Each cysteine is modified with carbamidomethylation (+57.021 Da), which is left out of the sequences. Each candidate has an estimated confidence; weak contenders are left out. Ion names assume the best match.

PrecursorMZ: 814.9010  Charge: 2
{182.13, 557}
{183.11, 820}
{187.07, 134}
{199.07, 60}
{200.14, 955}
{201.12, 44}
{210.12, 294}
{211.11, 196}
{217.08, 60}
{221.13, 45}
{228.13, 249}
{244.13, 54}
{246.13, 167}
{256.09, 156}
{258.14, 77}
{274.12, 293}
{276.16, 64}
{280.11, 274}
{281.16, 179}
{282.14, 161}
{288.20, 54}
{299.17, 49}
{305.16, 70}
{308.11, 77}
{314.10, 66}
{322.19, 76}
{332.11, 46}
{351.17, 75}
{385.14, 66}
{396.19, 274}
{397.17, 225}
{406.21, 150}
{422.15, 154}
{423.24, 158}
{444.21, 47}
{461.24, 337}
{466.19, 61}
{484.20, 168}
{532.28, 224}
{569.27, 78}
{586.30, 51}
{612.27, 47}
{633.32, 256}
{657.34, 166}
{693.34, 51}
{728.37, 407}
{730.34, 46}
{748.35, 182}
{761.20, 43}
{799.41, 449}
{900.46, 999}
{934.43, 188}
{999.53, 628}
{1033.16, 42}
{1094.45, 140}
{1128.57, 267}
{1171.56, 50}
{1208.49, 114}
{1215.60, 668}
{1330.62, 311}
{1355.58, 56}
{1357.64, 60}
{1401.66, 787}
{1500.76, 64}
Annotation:
internal VT-H2O	183.11
internal AD	187.07
internal SE-H2O	199.07
a2	200.14
internal VT	201.12
b2-H2O	210.12
b2-NH3	211.11
internal SE	217.08
b2	228.13
internal TAA	244.13
b3-H2O	281.16
b3-NH3	282.14
b3	299.17
y2-NH3	305.16
internal DSE-H2O	314.10
y2	322.19
internal DSE	332.11
b4-H2O	396.19
b4-NH3	397.17
y3-NH3	406.21
y3	423.24
b5-NH3	484.20
y4-NH3	569.27
y4	586.30
b6-H2O	612.27
y5	657.34
y6	728.37
y7	799.41
y8	900.46
y9	999.53
y10	1128.57
y11	1215.60
y12	1330.62
y13	1401.66
Suggested sequence: QVADSEVTAAAYTFR
Confidence: 99%
Elemental formula: C71H109N19O25
Calculated mass: 1627.7842 Da
Bonds covered: 12 of 14
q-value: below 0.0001
Source protein: Radial spoke protein 3 (LMXM_27_0520, E9AYV3)
Protein positions: 4-18
Taxon: Leishmania mexicana
Precursor neutral mass: 1627.787 Da
Order not fixed by the main ion series: Q1-V2, F14-R15
Probably co-isolated: ICFNCWDTAGQEK (2+, m/z 814.85): b2 274.12, y2 276.16, y4 461.24, y6 633.32, y7 748.35, y8 934.43, y9 1094.45

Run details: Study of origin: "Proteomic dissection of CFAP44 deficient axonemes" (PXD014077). Species: Leishmania mexicana MHOM/GT/2001/U1103. Conditions of this sample: strain: MHOM/GT/2001/U1103 Cas9 T7; material: flagellar skeletons (axonemes) of promastigotes; genotype: parental (Cas9 T7); extract: detergent- and salt-insoluble flagellar skeleton fraction. The digestion used trypsin. Mass spectrometer: Q Exactive. Fragmentation method: HCD.